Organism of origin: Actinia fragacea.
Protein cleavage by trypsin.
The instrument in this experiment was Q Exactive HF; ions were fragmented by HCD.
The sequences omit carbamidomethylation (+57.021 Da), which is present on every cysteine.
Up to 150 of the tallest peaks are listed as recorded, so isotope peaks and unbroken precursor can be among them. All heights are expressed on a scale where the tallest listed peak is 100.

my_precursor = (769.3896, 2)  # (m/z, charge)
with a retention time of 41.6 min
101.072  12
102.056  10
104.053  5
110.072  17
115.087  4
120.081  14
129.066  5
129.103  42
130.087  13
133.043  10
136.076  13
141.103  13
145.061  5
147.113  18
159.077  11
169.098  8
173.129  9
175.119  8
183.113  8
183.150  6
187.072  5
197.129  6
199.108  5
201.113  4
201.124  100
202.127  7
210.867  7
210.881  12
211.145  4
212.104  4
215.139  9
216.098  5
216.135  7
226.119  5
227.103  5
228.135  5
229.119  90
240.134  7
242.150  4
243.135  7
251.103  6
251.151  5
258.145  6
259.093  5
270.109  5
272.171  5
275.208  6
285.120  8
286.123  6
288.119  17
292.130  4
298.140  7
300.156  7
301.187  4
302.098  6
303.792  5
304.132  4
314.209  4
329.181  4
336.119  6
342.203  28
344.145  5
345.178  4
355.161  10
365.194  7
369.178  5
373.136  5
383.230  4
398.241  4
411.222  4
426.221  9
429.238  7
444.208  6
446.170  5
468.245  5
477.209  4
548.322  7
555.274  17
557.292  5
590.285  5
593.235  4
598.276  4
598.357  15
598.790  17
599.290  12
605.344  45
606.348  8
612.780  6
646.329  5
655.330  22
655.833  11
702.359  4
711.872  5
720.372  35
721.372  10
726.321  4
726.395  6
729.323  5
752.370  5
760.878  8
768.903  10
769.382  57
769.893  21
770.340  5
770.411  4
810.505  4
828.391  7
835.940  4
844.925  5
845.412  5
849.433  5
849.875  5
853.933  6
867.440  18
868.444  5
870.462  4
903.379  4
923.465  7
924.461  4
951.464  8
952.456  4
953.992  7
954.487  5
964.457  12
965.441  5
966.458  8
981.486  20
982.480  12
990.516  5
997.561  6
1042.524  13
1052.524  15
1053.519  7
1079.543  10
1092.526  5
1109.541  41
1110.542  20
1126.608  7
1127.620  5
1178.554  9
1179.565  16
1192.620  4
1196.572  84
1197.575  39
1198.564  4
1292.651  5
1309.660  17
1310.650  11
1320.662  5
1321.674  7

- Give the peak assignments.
  a2: 201.124
b2: 229.119
y11: 1196.572
y5: 605.344
y1-18: 129.103
y10: 1109.541
y11 iso1: 1197.575
y6: 720.372
b3: 342.203
y12^2: 655.330
y8: 981.486
y10 iso1: 1110.542
y1: 147.113
y7: 867.440
y10^2: 555.274
y11^2: 598.790
y12: 1309.660
y9: 1052.524
Imm-F: 120.081
y1-17: 130.087
y8-17: 964.457
int GA-28: 101.072
y11^2 iso1: 599.290
y12^2 iso1: 655.833
Imm-C(cam): 133.043
y6 iso1: 721.372
y11-18: 1178.554
precursor-17^2: 760.878
y5 iso1: 606.348
y9 iso1: 1053.519
a2 iso1: 202.127
int ISG-18: 240.134
b4: 429.238
y4: 548.322
y2: 275.208
int ISG: 258.145
y7 iso1: 868.444
int SGA: 216.098
b6: 557.292
int SG: 145.061
b5-18: 468.245
y12-18^2: 646.329
int GA: 129.066
y13^2: 711.872
y10-17: 1092.526
int N(+0.98)GCL: 446.170
b4-18: 411.222
int ISGA: 329.181
a3: 314.209

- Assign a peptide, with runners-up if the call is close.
  DIISGANFN(+0.98)GCLKK
Est. probability: 0.99

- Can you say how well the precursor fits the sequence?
  The calculated m/z comes out at 769.3876, for an error of +2.6 ppm.

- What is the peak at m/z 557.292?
  m/z 557.292 is due to b6, that is, the first 6 residues (DIISGA), charge 1+.

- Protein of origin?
  EGF and laminin G domain-containing protein-like (LOC116295432, A0A6P8HRT5, Actinia tenebrosa), residues 169 to 182.